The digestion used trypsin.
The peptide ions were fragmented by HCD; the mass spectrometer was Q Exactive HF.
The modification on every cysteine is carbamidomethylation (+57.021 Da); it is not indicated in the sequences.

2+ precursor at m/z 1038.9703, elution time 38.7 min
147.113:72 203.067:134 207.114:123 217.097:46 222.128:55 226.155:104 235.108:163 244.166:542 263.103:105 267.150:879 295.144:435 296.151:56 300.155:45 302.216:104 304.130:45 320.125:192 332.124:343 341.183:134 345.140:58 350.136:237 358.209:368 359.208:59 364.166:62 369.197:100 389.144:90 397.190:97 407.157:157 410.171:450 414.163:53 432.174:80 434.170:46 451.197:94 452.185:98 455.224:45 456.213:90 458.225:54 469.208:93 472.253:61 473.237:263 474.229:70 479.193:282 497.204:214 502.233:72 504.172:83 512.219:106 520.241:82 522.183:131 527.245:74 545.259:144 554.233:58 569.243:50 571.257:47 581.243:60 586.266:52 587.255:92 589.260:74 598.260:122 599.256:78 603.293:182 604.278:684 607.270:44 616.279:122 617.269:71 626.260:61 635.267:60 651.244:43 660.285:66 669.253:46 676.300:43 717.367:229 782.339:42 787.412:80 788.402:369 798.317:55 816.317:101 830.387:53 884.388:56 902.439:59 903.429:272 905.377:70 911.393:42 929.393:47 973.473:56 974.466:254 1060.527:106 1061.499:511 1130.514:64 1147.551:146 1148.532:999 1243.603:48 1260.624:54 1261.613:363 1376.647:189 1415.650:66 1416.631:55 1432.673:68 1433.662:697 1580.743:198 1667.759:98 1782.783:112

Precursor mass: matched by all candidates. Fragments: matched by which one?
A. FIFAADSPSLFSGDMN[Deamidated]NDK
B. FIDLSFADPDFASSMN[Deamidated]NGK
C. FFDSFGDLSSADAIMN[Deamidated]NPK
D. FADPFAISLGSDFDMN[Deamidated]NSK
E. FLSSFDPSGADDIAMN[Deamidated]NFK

Which one? C, FFDSFGDLSSADAIMN[Deamidated]NPK. The b and y ions that match come to 1 for A, 1 for B, 22 for C, 1 for D and 1 for E.

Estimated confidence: firm
Matched peaks:
147.11,y1
244.17,y2
358.21,y3
473.24,y4
604.28,y5
717.37,y6
788.40,y7
903.43,y8
974.47,y9
1061.50,y10
1148.53,y11
1261.61,y12
1376.65,y13
1433.66,y14
1580.74,y15
1667.76,y16
1782.78,y17
295.14,b2
410.17,b3
497.20,b4
816.32,b7
929.39,b8
226.16,y2-H2O
341.18,y3-NH3
455.22,y4-H2O
456.21,y4-NH3
587.26,y5-NH3
1130.51,y11-H2O
1243.60,y12-H2O
1415.65,y14-H2O
1416.63,y14-NH3
479.19,b4-H2O
626.26,b5-H2O
798.32,b7-H2O
911.39,b8-H2O
267.15,a2
469.21,a4
203.07,internal DS
207.11,internal SF-CO
217.10,internal SF-H2O
235.11,internal SF
263.10,internal FD
300.16,internal DAI
320.13,internal FGD
332.12,internal FDS-H2O
345.14,internal SADA
350.14,internal FDS
407.16,internal DSFG